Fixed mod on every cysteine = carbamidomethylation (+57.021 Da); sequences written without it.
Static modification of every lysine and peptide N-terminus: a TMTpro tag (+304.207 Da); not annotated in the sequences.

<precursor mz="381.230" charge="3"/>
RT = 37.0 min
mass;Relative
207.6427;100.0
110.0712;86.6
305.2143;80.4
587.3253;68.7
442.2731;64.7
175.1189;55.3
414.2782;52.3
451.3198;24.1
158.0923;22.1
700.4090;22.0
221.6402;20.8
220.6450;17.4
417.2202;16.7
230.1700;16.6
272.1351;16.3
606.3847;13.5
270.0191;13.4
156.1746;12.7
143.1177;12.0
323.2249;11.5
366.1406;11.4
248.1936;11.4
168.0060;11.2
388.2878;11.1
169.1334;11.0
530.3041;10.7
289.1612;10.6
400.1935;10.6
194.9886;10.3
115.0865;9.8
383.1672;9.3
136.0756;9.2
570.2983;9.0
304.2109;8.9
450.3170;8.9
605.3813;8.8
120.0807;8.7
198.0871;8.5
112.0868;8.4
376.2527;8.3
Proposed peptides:
- HLGLQNR [secure]
Mods: only the fixed ones
Molecular formula: C43[13C]7H85N15[15N]2O13
Share of listed intensity explained: 60%
Bond coverage: 6 of 6
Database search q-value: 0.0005
Precursor neutral mass: 1140.668 Da
Residues the ladder does not order: none
Ions assigned:
| m/z | ion |
|---|---|
| 110.07 | imm. H |
| 112.09 | imm. R-NH3 |
| 158.09 | y1-NH3+ |
| 175.12 | y1+ |
| 221.64 | b1++ |
| 272.14 | y2-NH3+ |
| 289.16 | y2+ |
| 305.21 | tag ion |
| 400.19 | y3-NH3+ |
| 414.28 | a1+ |
| 417.22 | y3+ |
| 442.27 | b1+ |
| 530.30 | y4+ |
| 570.30 | y5-NH3+ |
| 587.33 | y5+ |
| 700.41 | y6+ |

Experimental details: Taxonomy: Mus musculus. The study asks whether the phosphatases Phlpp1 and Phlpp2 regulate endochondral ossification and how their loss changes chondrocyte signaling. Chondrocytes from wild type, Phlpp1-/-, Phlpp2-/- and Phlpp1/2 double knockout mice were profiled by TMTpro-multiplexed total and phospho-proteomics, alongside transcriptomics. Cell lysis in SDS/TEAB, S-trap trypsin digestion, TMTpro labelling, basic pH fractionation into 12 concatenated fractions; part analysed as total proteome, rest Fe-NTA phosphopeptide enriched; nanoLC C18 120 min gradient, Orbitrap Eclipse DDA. Conditions of this sample: material: chondrocytes; extract: total protein (unenriched); fraction: 07. Digested with trypsin.